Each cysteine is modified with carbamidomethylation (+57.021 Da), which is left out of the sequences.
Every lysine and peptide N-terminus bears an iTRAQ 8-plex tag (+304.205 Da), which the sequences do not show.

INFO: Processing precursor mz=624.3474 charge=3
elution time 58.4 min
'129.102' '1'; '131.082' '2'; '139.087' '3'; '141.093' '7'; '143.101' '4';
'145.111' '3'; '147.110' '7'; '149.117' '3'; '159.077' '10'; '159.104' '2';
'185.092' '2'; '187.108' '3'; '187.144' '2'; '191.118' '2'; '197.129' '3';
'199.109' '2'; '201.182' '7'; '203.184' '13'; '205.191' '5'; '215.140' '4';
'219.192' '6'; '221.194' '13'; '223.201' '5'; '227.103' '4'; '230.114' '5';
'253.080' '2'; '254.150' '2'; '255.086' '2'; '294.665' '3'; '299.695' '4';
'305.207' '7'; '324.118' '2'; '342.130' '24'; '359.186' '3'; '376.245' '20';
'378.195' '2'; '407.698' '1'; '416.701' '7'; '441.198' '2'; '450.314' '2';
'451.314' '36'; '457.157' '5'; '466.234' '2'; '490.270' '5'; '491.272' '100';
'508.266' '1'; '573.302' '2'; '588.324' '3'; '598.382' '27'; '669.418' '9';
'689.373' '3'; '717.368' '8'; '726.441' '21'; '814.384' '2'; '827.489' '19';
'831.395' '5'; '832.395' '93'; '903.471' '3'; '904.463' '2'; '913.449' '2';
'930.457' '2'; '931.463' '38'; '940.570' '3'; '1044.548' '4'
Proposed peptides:
1. ADPEDVITGAFK | very strong
Modifications: only the fixed ones | Precursor mass error: -5.0 ppm | Share of listed intensity explained: 74% | Bond coverage: 11 of 11 | Measured neutral mass: 1870.020 Da | Termini: one end was not made by the enzyme | Residues whose order the peaks leave open: none
Peak labels:
131.082 internal-TG-CO
159.077 internal-TG
227.103 internal-PE
230.114 internal-TGA
299.695 y2++
324.118 internal-DPE-H2O
342.130 internal-DPE
376.245 b1
441.198 internal-PEDV
451.314 y1
491.272 b2
588.324 b3
598.382 y2
669.418 y3
689.373 a4
717.368 b4
726.441 y4
814.384 b5-H2O
827.489 y5
832.395 b5
903.471 a6
913.449 b6-H2O
931.463 b6
940.570 y6
1044.548 b7

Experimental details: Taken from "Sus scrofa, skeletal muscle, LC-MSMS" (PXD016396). Taxonomy: Sus scrofa domesticus. Experimental condition: run type: fraction series; strain: Duroc x Landrace x Large White crossbred; material: longissimus dorsi skeletal muscle; multiplexed diets: control (1.31% lysine), lysine deficiency (0.83% lysine), lysine rescue, pooled reference; fraction: 10. The digesting enzyme was trypsin. Fragment spectra were generated by HCD and measured on Orbitrap Fusion.